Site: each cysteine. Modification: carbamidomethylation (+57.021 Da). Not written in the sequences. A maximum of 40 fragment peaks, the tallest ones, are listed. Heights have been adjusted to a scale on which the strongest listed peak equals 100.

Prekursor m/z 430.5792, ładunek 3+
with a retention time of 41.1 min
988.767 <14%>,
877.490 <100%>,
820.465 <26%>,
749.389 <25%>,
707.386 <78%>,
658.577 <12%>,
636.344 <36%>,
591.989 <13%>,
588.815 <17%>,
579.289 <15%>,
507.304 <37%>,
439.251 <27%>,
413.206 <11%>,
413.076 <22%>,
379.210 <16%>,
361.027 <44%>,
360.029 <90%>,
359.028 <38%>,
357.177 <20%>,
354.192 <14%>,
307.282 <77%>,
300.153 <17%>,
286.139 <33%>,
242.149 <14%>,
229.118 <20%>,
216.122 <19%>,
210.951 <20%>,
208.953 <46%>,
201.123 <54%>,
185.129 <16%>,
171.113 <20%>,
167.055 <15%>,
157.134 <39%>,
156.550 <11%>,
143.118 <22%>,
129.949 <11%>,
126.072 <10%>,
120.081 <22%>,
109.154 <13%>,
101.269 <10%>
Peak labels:
* 507.304 = y4
* 636.344 = y5 +E
* 707.386 = y6 +A
* 354.192 = y6++
* 820.465 = y7 +L
* 877.490 = y8 +G
* 439.251 = y8++
* 588.815 = y11++ +ADI
* 185.129 = b2 +IA
* 300.153 = b3 +D
* 157.134 = a2
* 242.149 = int GLA
* 286.139 = int DIG
* 357.177 = int ADIG
* 120.081 = immonium F
ID: IADIGLAEFGRK (prob. 0.99)
Mods: none | Elemental formula: C58H96N16O17 | Calculated monoisotopic mass: 1288.7139 Da | Error: +1.4 ppm | Matched intensity: 43% | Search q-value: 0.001

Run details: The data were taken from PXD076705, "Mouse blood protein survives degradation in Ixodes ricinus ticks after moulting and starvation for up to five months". Material from Ixodes ricinus was analysed. Sample details: material: whole tick protein extract (pooled ticks). The sample was digested using trypsin. Mass spectrometer: Q Exactive HF. Fragmentation method: HCD.